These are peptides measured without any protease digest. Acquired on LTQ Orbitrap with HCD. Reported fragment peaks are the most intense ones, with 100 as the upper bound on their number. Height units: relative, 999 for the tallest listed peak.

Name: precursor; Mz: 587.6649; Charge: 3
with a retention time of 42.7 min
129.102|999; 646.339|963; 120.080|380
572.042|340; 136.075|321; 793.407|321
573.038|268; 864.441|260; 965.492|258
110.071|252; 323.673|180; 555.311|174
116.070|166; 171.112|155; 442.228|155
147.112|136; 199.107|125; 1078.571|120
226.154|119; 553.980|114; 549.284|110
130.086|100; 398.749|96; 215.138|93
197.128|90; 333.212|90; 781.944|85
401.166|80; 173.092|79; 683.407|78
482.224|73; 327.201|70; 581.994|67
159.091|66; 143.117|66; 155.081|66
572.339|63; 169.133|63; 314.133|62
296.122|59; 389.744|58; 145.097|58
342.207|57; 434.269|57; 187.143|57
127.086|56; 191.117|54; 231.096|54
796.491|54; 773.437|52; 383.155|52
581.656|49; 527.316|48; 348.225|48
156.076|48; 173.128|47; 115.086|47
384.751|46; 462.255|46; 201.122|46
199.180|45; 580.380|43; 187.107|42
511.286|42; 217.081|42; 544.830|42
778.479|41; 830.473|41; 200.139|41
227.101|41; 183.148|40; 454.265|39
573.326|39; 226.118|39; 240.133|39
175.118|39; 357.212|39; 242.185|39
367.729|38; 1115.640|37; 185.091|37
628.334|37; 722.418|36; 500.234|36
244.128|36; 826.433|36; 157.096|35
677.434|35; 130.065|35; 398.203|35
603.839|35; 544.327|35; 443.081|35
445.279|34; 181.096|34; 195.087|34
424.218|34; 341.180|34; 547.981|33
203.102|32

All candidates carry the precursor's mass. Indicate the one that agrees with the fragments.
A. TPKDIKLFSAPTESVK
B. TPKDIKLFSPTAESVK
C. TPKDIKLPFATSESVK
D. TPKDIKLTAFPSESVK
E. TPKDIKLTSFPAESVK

D: TPKDIKLTAFPSESVK. The b and y ions that match come to 16 for A, 16 for B, 17 for C, 22 for D and 17 for E.

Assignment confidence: 0.99
Peaks accounted for: y1-H2O (129.10), y6 (646.34), immonium F (120.08), y7 (793.41), y8 (864.44), y9 (965.49), y6^2+ (323.67), b5 (555.31), a2 (171.11), b4 (442.23), y1 (147.11), b2 (199.11), y10 (1078.57), int PK (226.15), y15^3+ (553.98), y5 (549.28), y1-NH3 (130.09), b7^2+ (398.75), int LT (215.14), int LT-H2O (197.13), y3 (333.21), y14^2+ (781.94), int PSES (401.17), int TA (173.09), b6 (683.41), b3 (327.20), p-H2O^3+ isotope (581.99), int TA-H2O (155.08), int PSE (314.13), int PSE-H2O (296.12), b7-H2O^2+ (389.74), int TA-CO (145.10), b6^2+ (342.21), int LT-CO (187.14), b7 (796.49), p-H2O^3+ (581.66), a5 (527.32), y4 (462.26), int SV (187.11), int SE (217.08), b7-H2O (778.48), y15^2+ (830.47), int PKDI (454.27), int KDI (357.21), int IK (242.19), b10 (1115.64), int PS (185.09), y6-H2O (628.33), int PSESV (500.23), int KD (244.13), int PS-CO (157.10), y11^2+ (603.84), b2-H2O (181.10), b4-H2O (424.22), int PKD (341.18)